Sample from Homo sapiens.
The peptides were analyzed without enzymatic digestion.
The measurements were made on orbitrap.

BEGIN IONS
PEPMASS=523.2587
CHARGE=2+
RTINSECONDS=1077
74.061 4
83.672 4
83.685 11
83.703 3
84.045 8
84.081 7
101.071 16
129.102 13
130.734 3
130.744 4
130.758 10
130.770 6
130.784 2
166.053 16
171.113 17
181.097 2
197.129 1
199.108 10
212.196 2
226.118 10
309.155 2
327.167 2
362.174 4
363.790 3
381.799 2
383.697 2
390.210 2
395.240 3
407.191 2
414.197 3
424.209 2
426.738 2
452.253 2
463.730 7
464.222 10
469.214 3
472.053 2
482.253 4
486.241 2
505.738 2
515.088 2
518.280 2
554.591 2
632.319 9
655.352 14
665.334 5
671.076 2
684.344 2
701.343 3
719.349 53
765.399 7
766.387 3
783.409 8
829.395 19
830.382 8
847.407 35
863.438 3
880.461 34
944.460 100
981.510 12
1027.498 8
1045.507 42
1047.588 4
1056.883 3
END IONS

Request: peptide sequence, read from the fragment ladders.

The neutral mass is 1044.503 Da for the 2+ precursor at m/z 523.2587.

y series, read from the C-terminus, starting from water plus a proton (19.018):
y1 166.053: +147.035 = M(+15.99)
y3 362.174: +196.121 = a gap that may be P + V (this step gives no order)
y4 518.280: +156.106 = R
y5 632.319: +114.039 = N
y6 719.349: +87.030 = S
y7 847.407: +128.058 = Q
y8 944.460: +97.053 = P
What is left from the last y ion to MH+: 101.05 = T

b series | from N-terminus | start H+ (1.007):
b2 199.108: +198.101 = a gap that may be P + T (this step gives no order)
b3 327.167: +128.059 = Q
b4 414.197: +87.030 = S
b6 684.344: +270.147 = a gap that may be N + R (this step gives no order)
b8 880.461: +196.117 = a gap that may be P + V (this step gives no order)
Going from the last b ion to the whole peptide (MH+ minus water): 147.04 = M(+15.99)

These singly charged ions give only part of the sequence: TPQSNR<196.117>M(+15.99).

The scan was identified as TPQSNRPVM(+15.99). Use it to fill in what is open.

PV weighs 196.121, for the gap of 196.117.
Calculated mass 1044.502 Da; observed 1044.503 Da.

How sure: 99%
Annotation: 74.061 (a1+); 84.045 (Imm-Q-NH3); 101.071 (Imm-Q); 166.053 (y1+); 171.113 (a2+); 181.097 (b2-H2O+); 197.129 (internal PV); 199.108 (b2+); 226.118 (internal PQ); 309.155 (b3-H2O+); 327.167 (b3+); 362.174 (y3+); 414.197 (b4+); 424.209 (y7++); 463.730 (y8-H2O++); 464.222 (y8-NH3++); 486.241 (internal QSNR); 518.280 (y4+); 632.319 (y5+); 655.352 (y6-CH4SO+); 684.344 (b6+); 701.343 (y6-H2O+); 719.349 (y6+); 783.409 (y7-CH4SO+); 829.395 (y7-H2O+); 830.382 (y7-NH3+); 847.407 (y7+); 863.438 (b8-NH3+); 880.461 (b8+); 944.460 (y8+); 1045.507 (precursor+)